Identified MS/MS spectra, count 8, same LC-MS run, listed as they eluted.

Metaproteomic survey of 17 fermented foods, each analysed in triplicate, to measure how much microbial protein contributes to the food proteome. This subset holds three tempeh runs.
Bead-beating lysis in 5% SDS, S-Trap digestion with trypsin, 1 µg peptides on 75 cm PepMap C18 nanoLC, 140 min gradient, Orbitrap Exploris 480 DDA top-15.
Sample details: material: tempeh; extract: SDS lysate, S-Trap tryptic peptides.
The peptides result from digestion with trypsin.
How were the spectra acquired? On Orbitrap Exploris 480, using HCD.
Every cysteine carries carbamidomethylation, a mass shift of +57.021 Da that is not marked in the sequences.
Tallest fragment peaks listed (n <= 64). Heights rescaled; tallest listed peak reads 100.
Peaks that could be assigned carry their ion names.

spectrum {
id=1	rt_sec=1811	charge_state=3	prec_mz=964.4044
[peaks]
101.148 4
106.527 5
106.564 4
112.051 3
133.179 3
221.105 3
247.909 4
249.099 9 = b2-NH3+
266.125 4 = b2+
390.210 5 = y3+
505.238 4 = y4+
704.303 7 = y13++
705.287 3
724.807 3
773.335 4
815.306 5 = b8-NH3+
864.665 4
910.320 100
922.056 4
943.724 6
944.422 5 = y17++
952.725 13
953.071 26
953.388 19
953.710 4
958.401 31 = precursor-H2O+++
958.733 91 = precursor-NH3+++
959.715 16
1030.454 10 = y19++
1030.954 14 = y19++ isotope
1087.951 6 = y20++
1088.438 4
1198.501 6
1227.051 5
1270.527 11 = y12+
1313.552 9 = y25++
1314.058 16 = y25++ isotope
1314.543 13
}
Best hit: QHSSGGYDGDTNKHHGTTGGYNDDTNR
Estimated confidence: good, 90%
Calculated monoisotopic mass: 2890.1887 Da
Matched intensity: 47%
Bonds covered: 8 of 26
Precursor neutral mass: 2890.191 Da

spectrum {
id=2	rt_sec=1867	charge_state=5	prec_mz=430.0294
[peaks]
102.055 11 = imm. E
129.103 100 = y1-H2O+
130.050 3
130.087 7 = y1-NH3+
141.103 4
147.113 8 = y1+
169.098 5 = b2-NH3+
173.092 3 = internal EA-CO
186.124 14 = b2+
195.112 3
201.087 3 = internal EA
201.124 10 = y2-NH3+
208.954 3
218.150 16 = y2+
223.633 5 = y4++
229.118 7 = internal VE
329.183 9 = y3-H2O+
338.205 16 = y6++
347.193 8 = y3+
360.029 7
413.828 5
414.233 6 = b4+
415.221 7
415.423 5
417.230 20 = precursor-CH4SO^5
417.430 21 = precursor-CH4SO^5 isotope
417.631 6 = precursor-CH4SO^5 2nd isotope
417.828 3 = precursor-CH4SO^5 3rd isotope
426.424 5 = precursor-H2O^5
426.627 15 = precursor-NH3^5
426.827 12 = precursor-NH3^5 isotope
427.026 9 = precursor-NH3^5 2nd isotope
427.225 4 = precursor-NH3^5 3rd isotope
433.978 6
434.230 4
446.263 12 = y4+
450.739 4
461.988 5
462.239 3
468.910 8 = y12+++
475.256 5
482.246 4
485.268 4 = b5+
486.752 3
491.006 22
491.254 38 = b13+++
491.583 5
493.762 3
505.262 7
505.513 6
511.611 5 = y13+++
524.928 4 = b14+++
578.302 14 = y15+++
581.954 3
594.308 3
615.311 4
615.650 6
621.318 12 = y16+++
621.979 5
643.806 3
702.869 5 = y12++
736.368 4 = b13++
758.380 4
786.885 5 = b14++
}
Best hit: GKVEAEKARPM(+15.99)EETKVEAK
Estimated confidence: firm, 99%
Calculated monoisotopic mass: 2145.1100 Da
Matched intensity: 75%
Bonds covered: 12 of 18
Precursor neutral mass: 2145.111 Da

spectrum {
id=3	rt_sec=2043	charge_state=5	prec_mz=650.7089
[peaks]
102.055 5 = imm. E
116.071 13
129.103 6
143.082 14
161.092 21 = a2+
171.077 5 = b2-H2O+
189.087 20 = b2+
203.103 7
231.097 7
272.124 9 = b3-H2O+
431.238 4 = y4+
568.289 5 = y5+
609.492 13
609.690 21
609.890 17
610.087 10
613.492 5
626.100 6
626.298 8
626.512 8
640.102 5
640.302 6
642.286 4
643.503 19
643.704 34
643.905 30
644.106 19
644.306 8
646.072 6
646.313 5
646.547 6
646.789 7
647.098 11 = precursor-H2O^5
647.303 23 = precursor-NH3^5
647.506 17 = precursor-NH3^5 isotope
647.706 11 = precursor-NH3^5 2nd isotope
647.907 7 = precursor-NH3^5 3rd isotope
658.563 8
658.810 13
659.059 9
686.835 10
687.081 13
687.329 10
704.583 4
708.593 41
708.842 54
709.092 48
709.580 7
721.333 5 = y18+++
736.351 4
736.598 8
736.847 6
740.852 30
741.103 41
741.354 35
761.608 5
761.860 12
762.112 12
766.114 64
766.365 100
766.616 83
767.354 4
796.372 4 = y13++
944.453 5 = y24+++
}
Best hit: STTESIQRGQGQQEQHEQGEKWEHGAQR
Estimated confidence: good, 90%
Calculated monoisotopic mass: 3248.4943 Da
Matched intensity: 14%
Bonds covered: 6 of 27
Precursor neutral mass: 3248.508 Da

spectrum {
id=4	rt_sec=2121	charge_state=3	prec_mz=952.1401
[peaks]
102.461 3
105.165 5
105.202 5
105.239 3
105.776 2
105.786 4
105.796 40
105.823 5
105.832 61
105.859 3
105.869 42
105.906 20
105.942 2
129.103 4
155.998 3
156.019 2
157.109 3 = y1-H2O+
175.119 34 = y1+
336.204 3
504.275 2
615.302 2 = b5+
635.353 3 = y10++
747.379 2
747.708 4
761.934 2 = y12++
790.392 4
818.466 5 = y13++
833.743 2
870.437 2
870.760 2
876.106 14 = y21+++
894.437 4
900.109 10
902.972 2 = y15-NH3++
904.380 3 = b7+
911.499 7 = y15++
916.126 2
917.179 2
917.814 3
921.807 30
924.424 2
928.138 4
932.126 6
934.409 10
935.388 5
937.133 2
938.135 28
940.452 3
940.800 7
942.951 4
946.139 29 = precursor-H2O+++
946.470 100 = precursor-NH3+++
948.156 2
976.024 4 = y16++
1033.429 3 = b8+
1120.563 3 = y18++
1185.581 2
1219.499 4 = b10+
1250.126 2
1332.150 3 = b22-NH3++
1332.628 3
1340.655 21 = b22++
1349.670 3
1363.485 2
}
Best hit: VEKEECEEGEIPRPRPRPQHPER
Estimated confidence: good, 90%
Calculated monoisotopic mass: 2853.3940 Da
Matched intensity: 40%
Bonds covered: 8 of 22
Precursor neutral mass: 2853.398 Da

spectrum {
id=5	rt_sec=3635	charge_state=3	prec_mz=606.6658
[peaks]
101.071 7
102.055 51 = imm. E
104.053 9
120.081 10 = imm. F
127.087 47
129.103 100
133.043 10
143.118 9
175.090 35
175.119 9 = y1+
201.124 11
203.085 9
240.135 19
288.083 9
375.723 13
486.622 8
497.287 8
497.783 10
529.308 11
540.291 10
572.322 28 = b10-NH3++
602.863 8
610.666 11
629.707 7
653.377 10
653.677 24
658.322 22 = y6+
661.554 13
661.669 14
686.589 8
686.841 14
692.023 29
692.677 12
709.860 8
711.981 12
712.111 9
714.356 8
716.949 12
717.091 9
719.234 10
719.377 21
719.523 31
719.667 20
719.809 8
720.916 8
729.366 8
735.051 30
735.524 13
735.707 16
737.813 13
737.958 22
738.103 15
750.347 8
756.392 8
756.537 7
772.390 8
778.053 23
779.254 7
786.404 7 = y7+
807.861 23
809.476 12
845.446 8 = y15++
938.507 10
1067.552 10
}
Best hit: KSVNITEFLKPAEGER
Estimated confidence: good, 90%
Calculated monoisotopic mass: 1816.9683 Da
Matched intensity: 14%
Bonds covered: 4 of 15
Precursor neutral mass: 1816.976 Da
Probably mixed in: AMDGDMEEEGVLHVER, 3+, precursor 606.27. Ions: 203.085: b2+, 540.291: y4+, 653.377: y5+, 938.507: y8+, 1067.552: y9+

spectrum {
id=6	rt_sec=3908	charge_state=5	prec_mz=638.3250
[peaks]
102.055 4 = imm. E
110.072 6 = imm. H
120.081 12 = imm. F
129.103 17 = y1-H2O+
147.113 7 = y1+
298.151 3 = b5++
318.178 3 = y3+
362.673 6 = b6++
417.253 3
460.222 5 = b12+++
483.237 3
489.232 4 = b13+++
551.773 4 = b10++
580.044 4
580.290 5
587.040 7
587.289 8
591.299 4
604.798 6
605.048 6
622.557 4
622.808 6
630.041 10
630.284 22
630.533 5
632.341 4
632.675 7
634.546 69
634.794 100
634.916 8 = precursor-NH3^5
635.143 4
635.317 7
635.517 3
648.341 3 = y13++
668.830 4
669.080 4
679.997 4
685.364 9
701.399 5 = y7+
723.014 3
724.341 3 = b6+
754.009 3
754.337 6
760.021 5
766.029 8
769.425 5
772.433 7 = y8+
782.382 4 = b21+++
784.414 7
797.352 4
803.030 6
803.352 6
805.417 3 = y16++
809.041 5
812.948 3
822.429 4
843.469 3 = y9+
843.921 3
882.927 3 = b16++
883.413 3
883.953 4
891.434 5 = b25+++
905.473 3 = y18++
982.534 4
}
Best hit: ARETHELGAHFESLADKVTDHAAANVVGNK
Estimated confidence: firm, 99%
Calculated monoisotopic mass: 3186.5806 Da
Matched intensity: 24%
Bonds covered: 14 of 29
Precursor neutral mass: 3186.589 Da

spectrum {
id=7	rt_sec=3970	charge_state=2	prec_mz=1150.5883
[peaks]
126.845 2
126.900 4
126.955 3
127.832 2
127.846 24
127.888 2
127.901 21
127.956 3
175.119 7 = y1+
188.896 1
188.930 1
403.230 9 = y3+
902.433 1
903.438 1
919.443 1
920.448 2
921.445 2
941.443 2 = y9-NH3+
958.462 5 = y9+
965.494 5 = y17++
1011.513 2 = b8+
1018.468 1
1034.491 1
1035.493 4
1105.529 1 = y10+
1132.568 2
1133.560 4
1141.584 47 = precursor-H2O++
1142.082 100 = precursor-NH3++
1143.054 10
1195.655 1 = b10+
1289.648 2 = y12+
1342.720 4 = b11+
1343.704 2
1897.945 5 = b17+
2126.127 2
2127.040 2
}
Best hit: QIERQVQELAFPGSAQDVER
Estimated confidence: good, 90%
Calculated monoisotopic mass: 2299.1557 Da
Matched intensity: 66%
Bonds covered: 6 of 19
Precursor neutral mass: 2299.162 Da

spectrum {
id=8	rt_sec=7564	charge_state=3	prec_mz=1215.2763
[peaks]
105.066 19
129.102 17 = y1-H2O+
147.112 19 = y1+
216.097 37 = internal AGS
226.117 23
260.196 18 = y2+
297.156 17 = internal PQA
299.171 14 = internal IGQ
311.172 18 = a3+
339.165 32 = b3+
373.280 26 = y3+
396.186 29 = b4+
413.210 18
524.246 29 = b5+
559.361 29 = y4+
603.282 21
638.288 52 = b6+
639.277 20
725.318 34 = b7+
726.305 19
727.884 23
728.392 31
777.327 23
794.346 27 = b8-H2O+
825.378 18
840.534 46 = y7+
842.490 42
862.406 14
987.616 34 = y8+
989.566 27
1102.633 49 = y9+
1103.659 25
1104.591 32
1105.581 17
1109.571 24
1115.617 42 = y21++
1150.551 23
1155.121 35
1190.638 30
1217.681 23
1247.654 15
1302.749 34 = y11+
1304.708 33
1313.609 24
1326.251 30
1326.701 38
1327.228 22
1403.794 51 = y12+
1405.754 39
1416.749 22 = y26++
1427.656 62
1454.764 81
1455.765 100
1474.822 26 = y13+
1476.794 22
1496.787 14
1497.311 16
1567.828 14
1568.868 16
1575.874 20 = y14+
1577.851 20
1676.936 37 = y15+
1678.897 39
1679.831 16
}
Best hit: (-17.03)-QNIGQNSSPDIYNPQAGSITTATSLDFPALWLLK
Estimated confidence: firm, 99%
Calculated monoisotopic mass: 3642.8206 Da
Matched intensity: 41%
Bonds covered: 19 of 33
Precursor neutral mass: 3642.807 Da